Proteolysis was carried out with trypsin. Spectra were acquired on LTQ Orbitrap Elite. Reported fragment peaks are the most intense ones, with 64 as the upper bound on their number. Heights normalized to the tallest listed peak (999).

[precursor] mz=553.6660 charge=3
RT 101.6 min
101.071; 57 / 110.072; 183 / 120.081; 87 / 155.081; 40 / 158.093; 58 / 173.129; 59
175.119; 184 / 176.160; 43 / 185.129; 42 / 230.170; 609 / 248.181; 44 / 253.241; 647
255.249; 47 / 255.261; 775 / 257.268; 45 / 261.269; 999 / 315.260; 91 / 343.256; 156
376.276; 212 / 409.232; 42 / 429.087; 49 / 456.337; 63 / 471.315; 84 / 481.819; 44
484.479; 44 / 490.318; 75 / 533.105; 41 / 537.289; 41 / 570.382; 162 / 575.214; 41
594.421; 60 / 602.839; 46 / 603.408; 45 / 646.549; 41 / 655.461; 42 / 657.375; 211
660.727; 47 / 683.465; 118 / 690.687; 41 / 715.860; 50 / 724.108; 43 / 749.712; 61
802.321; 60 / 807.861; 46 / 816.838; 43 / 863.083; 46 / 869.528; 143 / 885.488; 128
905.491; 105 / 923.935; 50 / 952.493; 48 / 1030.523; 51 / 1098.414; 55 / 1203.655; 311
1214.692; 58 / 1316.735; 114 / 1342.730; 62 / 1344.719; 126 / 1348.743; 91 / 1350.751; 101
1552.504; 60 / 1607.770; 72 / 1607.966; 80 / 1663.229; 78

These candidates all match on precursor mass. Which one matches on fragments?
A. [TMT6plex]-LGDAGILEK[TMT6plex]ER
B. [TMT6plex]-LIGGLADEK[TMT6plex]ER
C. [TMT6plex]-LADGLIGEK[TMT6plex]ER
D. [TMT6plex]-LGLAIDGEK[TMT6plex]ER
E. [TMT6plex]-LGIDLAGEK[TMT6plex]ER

B. b and y ions that find a matching peak: 4 for A, 9 for B, 4 for C, 4 for D and 4 for E.

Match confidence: confident, 99%
Matched peaks: y1 175.119 | y5 905.491 | y9 1203.655 | y10 1316.735 | b1 343.256 | b2 456.337 | b4 570.382 | b5 683.465 | b7 869.528 | y1-NH3 158.093 | a1 315.260 | cleaved tag 230.170